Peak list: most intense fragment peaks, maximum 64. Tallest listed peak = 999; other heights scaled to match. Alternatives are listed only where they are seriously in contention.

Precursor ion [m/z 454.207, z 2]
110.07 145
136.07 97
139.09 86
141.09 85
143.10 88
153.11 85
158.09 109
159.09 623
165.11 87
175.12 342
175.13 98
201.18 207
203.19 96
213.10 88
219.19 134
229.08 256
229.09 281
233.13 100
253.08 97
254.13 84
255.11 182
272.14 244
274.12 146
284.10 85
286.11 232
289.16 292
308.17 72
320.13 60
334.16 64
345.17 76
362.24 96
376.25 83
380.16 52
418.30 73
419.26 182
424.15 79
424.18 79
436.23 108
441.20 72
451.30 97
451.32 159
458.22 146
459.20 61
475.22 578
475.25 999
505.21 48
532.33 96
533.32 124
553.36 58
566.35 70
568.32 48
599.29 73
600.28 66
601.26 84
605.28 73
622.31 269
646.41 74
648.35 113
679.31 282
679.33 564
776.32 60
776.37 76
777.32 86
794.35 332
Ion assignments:
y1-NH3 158.09
W immonium 159.09
y1 175.12
b2 229.08
y2-NH3 272.14
b3 286.11
y2 289.16
internal DGF 320.13
internal FW 334.16
y3-NH3 458.22
y3 475.25
b5-H2O 601.26
y4-NH3 605.28
y4 622.31
y5 679.33
y6-H2O 776.37
y6-NH3 777.32
y6 794.35
Plausible peptides:
- (+42.01)-ADGFWNR (99%)
Modified residues: acetylation on the N-terminus | Formula: C41H54N12O12 | Monoisotopic mass: 906.3984 Da | Explained intensity: 48% | Bonds covered: 6 of 6 | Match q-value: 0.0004 | Protein's organism: Arachis hypogaea | Measured neutral mass: 906.399 Da | Order not fixed by the main ion series: none

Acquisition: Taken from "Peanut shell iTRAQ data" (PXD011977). Sample species: Arachis hypogaea. Experimental condition: run type: fraction series; material: shell; extract: high-pH reversed-phase peptide fraction; itraq channels: mixed treatment conditions. The proteins underwent trypsin digestion. The instrument used was TripleTOF 5600.